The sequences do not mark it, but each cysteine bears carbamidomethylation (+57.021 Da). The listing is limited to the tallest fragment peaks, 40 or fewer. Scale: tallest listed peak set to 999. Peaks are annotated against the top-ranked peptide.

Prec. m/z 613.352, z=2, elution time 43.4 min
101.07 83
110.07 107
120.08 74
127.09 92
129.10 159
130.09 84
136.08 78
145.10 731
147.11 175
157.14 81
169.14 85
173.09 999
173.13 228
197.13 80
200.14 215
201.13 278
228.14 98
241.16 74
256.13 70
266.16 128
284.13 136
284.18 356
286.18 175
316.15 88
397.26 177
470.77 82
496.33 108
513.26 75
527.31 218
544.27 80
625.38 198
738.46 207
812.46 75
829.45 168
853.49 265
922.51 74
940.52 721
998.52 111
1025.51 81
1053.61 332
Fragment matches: 147.11 y1, 284.18 y2, 397.26 y3, 496.33 y4, 625.38 y5, 738.46 y6, 853.49 y7, 940.52 y8, 470.77 y8++, 1053.61 y9, 527.31 y9++, 173.09 b2, 286.18 b3, 129.10 y1-H2O, 130.09 y1-NH3, 266.16 y2-H2O, 922.51 y8-H2O, 145.10 a2, 173.13 int LS-CO, 201.13 int LS, 316.15 int LSD, 110.07 H immonium
Proposed peptide: TALSDIEVIHK [near certain, 99%]
Modified residues: none | Monoisotopic mass: 1224.6714 Da | Bonds covered: 9 of 10 | Measured neutral mass: 1224.689 Da

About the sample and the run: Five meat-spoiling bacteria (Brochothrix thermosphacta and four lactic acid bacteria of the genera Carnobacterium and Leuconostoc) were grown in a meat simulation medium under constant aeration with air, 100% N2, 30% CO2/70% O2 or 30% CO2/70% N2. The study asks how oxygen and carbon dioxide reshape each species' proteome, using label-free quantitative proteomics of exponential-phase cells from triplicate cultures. The sample: material: bacterial cells; medium: meat simulation medium; time: exponential growth phase. The peptides result from digestion with trypsin. Tandem mass spectra were obtained on Q Exactive HF-X by means of HCD fragmentation.